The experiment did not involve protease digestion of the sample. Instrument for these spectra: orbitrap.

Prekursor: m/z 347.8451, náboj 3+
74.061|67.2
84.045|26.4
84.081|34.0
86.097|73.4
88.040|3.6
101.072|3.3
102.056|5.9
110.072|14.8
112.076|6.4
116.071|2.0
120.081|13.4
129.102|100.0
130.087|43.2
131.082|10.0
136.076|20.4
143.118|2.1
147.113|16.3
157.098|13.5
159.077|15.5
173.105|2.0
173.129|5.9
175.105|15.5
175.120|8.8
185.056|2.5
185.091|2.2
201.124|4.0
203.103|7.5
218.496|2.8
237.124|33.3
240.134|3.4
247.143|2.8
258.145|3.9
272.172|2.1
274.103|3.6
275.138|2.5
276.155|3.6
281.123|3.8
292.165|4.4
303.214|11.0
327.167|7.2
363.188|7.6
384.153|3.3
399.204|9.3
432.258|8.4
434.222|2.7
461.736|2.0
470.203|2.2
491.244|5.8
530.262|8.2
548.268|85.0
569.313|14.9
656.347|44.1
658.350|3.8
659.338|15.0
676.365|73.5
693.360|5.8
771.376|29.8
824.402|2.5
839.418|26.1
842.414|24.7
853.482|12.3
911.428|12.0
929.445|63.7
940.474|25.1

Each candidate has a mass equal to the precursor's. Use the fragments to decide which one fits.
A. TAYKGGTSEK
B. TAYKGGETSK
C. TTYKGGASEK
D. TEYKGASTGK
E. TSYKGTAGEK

Answer: C, TTYKGGASEK. Series b and y, matched ions: 5 for A, 3 for B, 11 for C, 3 for D and 4 for E.

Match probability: 99%
Explained peaks: 129.10 y1-H2O, 548.27 y6, 676.37 y7, 74.06 y1^2, 130.09 y1-NH3, 84.08 imm. K-NH3, 237.12 y5-H2O^2, 84.05 imm. E-H2O, 839.42 y8, 940.47 y9, 136.08 imm. Y, 147.11 y1, 159.08 internal-AS, 175.11 a2, 659.34 y7-NH3, 131.08 internal-AS-CO, 530.26 y6-H2O, 363.19 y3, 203.10 b2, 102.06 imm. E, 491.24 y5, 292.17 internal-YK, 258.15 y2-H2O, 658.35 y7-H2O, 276.16 y2, 434.22 y4, 185.09 b2-H2O, 461.74 y9-H2O^2